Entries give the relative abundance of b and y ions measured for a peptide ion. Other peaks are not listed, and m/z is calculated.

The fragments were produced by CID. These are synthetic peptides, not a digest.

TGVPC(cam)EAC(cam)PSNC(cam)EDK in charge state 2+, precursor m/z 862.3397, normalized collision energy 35
733.7709 100 y(12)(2+),
849.3407 16 y(7),
1009.3713 9 y(8),
1466.5344 7 y(12),
783.3051 6 y(13)(2+),
1080.4084 5 y(9),
715.3079 3 b(7),
875.3386 2 b(8),
644.2708 1 b(6),
1173.4663 1 b(11),
665.2559 1 y(5),
551.2130 1 y(4),
1059.4233 1 b(10),
1369.4817 1 y(11),
811.8158 1 y(14)(2+),
262.1397 1 y(2),
258.1448 1 b(3),
391.1823 1 y(3),
1462.5396 1 b(13),
515.2283 1 b(5),
355.1976 1 b(4)

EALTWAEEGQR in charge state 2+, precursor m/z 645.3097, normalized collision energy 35
689.3213 100 y(6),
875.4006 66 y(7),
618.2842 52 y(5),
489.2416 41 y(4),
976.4483 38 y(8),
360.1990 20 y(3),
545.2698 18 y(9)(2+),
601.2980 16 b(5),
672.3351 13 b(6),
415.2187 10 b(4),
1089.5323 8 y(9),
930.4203 7 b(8),
801.3777 7 b(7),
1115.5004 7 b(10),
314.1711 6 b(3),
438.2039 4 y(7)(2+),
303.1775 4 y(2),
987.4418 4 b(9),
201.0870 3 b(2),
580.7884 1 y(10)(2+),
345.1643 1 y(6)(2+)

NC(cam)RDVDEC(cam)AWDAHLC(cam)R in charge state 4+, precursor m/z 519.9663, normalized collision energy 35
594.7555 100 y(9)(2+),
479.2216 58 y(7)(2+),
716.7903 53 y(11)(2+),
601.5947 52 y(14)(3+),
659.2768 51 y(10)(2+),
328.6685 45 y(5)(2+),
511.2188 37 y(12)(3+),
654.9383 31 y(15)(3+),
445.1771 28 b(7)(2+),
380.6558 28 b(6)(2+),
386.1819 21 y(6)(2+),
396.8394 21 y(9)(3+),
711.2641 17 b(11)(2+),
514.7402 17 y(8)(2+),
645.2773 15 b(5),
478.1959 15 y(11)(3+),
656.3297 13 y(5),
760.3043 13 b(6),
448.2337 12 y(3),
560.7109 11 b(9)(2+),
439.8536 11 y(10)(3+),
771.3566 11 y(6),
323.1423 10 b(5)(2+),
546.2089 10 b(4),
585.2926 10 y(4),
431.1820 8 b(3),
293.1499 7 y(4)(2+),
335.1496 6 y(2),
273.6081 6 b(4)(2+),
257.7904 6 y(6)(3+),
889.3469 6 b(7),
275.0808 5 b(2),
343.4959 5 y(8)(3+),
653.7506 3 b(10)(2+),
319.8168 3 y(7)(3+),
766.3245 2 y(12)(2+),
823.8380 2 y(13)(2+),
175.1190 2 y(1),
549.5610 1 y(13)(3+),
957.4360 1 y(7),
216.0946 1 b(3)(2+),
815.3121 1 b(13)(2+),
1049.3776 1 b(8),
1120.4147 1 b(9),
525.1924 1 b(8)(2+),
1028.4730 1 y(8),
746.7827 1 b(12)(2+),
168.0784 1 y(2)(2+),
195.7690 1 y(4)(3+)

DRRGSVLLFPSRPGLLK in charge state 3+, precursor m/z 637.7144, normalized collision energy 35
867.5411 100 y(8),
522.8011 43 b(9)(2+),
434.2742 31 y(8)(2+),
449.2669 30 b(8)(2+),
507.8084 28 y(9)(2+),
784.4424 27 b(7),
1014.6095 26 y(9),
883.0152 23 b(16)(2+),
826.4732 21 b(15)(2+),
670.4266 20 y(12)(2+),
820.5040 20 y(15)(2+),
392.7249 19 b(7)(2+),
671.3583 19 b(6),
614.8435 17 b(11)(2+),
770.4883 17 y(7),
527.3552 15 y(5),
564.3504 13 y(10)(2+),
571.3275 12 b(10)(2+),
742.4534 12 y(14)(2+),
683.4563 12 y(6),
1127.6935 11 y(10),
572.2899 10 b(5),
692.8940 8 b(12)(2+),
741.4204 8 b(13)(2+),
897.5265 7 b(8),
243.1326 7 b(4)(2+),
260.1969 6 y(2),
898.5545 6 y(16)(2+),
336.1828 5 b(6)(2+),
1044.5948 4 b(9),
428.2365 3 b(3),
373.2809 3 y(3),
342.2318 3 y(6)(2+),
286.6486 3 b(5)(2+),
1240.7776 3 y(11),
430.3024 2 y(4),
485.2579 2 b(4),
272.1353 2 b(2),
187.1441 2 y(3)(2+),
214.6219 2 b(3)(2+),
264.1812 1 y(5)(2+),
1228.6797 1 b(11),
1339.8461 1 y(12),
1141.6477 1 b(10),
1483.8995 1 y(14),
1426.8781 1 y(13)

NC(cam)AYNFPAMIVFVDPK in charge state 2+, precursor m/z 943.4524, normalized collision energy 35
1116.6122 100 y(10),
770.2927 36 b(6),
1377.7235 34 y(12),
1263.6805 32 y(11),
605.3293 22 y(5),
770.8970 17 y(13)(2+),
704.3978 15 y(6),
1540.7869 14 y(13),
346.1180 13 b(3),
509.1813 13 b(4),
1642.7393 12 b(14),
886.4310 10 y(15)(2+),
817.4818 10 y(7),
1527.7123 9 b(13),
510.2834 8 y(9)(2+),
1611.8240 8 y(14),
1281.5754 7 b(11),
623.2242 7 b(5),
359.1925 6 y(3),
1182.5071 6 b(10),
1069.4230 5 b(9),
275.0808 5 b(2),
867.3454 4 b(7),
1428.6439 4 b(12),
1019.5594 3 y(9),
458.2609 2 y(4),
632.3439 2 y(11)(2+),
806.4156 2 y(14)(2+),
689.3654 2 y(12)(2+),
948.5223 1 y(8),
1771.8546 1 y(15)

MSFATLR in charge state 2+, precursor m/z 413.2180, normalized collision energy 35
607.3562 100 y(5),
694.3882 53 y(6),
219.0798 39 b(2),
460.2878 33 y(4),
389.2507 25 y(3),
304.1818 12 y(5)(2+),
366.1482 8 b(3),
437.1853 7 b(4),
288.2030 5 y(2),
175.1190 2 y(1),
538.2330 1 b(5),
651.3171 1 b(6)

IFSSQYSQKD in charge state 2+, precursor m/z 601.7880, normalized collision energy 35
942.4163 100 y(8),
261.1598 23 b(2),
941.4363 17 b(8),
477.2303 17 y(4),
855.3843 16 y(7),
535.2693 15 b(9)(2+),
640.2937 14 y(5),
726.3457 14 b(6),
262.1397 13 y(2),
545.2460 12 y(9)(2+),
563.2824 9 b(5),
348.1918 7 b(3),
1089.4847 6 y(9),
471.7118 6 y(8)(2+),
768.3522 5 y(6),
390.1983 4 y(3),
813.3777 3 b(7),
435.2238 1 b(4),
1069.5312 1 b(9),
428.1958 1 y(7)(2+),
384.6798 1 y(6)(2+)

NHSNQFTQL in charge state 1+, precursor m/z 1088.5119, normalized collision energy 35
957.4173 100 b(8),
728.3110 66 b(6),
829.3588 41 b(7),
974.4690 35 y(8),
581.2427 32 b(5),
750.3781 11 y(6),
837.4101 11 y(7),
636.3351 10 y(5),
453.1841 3 b(4),
508.2766 3 y(4),
339.1411 3 b(3),
361.2082 1 y(3)